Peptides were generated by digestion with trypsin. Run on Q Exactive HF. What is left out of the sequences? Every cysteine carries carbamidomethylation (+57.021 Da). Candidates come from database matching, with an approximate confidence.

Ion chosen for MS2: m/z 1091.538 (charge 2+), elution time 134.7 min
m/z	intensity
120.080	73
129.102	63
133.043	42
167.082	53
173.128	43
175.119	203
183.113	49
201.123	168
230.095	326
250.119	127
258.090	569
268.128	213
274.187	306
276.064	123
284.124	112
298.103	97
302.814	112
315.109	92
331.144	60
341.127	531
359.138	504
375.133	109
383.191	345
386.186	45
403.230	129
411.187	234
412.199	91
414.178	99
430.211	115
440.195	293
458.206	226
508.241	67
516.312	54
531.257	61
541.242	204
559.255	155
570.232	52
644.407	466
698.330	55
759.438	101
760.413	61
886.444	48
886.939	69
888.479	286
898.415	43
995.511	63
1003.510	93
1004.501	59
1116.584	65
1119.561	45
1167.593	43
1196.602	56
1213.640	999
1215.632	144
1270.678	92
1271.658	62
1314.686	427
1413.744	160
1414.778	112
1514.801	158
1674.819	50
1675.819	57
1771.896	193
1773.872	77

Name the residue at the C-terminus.
Arginine (R)

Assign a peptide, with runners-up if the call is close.
1. [-17.0265]-QADIPCTVTPLDEDKIEVR (high)

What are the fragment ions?
y10 at 1213.640 | internal-PC at 258.090 | internal-PCT-H2O at 341.127 | internal-PCT at 359.138 | y5 at 644.407 | y11 at 1314.686 | a4 at 383.191 | internal-PC-CO at 230.095 | y2 at 274.187 | y7 at 888.479 | b4 at 411.187 | internal-PCTV at 458.206 | y1 at 175.119 | y15 at 1771.896 | internal-TV at 201.123 | y12 at 1413.744 | y13 at 1514.801 | internal-PCTVT at 559.255 | y3 at 403.230 | y6 at 759.438 | b3 at 298.103 | y8 at 1003.510 | y15^2 isotope at 886.939 | b5 at 508.241 | y9 at 1116.584 | y14 isotope at 1675.819 | y10-NH3 at 1196.602 | internal-PLDEDK at 698.330 | y4 at 516.312 | y14 at 1674.819 | internal-TV-H2O at 183.113 | y15^2 at 886.444 | internal-TV-CO at 173.128 | immonium C(cam) at 133.043

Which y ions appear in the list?
y1, y2, y3, y4, y5, y6, y7, y8, y9, y10, y11, y12, y13, y14 and y15.